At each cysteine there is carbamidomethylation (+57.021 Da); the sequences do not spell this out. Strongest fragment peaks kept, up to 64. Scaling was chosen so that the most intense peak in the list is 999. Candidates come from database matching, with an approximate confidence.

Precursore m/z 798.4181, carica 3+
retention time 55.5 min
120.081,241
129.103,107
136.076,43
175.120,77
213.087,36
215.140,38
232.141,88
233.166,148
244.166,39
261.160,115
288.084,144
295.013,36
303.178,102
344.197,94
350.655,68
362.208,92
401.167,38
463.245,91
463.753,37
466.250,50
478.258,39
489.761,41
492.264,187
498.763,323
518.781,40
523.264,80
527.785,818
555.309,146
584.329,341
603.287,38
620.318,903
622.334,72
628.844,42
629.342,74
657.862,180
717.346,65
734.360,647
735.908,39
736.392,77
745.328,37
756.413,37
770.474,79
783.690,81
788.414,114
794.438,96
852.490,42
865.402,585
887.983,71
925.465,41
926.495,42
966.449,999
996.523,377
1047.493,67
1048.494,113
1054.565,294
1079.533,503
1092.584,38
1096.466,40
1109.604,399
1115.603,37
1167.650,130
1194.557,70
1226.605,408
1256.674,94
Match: GEAITLKPSVGIFITMNPGYAGR picked at isotope +1 (confidence 0.90)
Matched intensity: 49%
Bond coverage: 10 of 22
Protein match: Dynein axonemal heavy chain 11 (DNAH11, Q96DT5)
Residues: 1980-2002
Species: Homo sapiens
Neutral mass: 2392.232 Da (M+1 peak)
Residues the ladder does not order: G1-I12, G19-Y20
Matched peaks:
120.081 → imm. F
136.076 → imm. Y
175.120 → y1
215.140 → internal IT
232.141 → y2
233.166 → internal IF-28
261.160 → internal IF
303.178 → y3
344.197 → internal FIT-18
362.208 → internal FIT
523.264 → y5
603.287 → y6-17
620.318 → y6
734.360 → y7
865.402 → y8
966.449 → y9
1079.533 → y10
1226.605 → y11

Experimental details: organism=Homo sapiens. The experiment used HCD for fragmentation.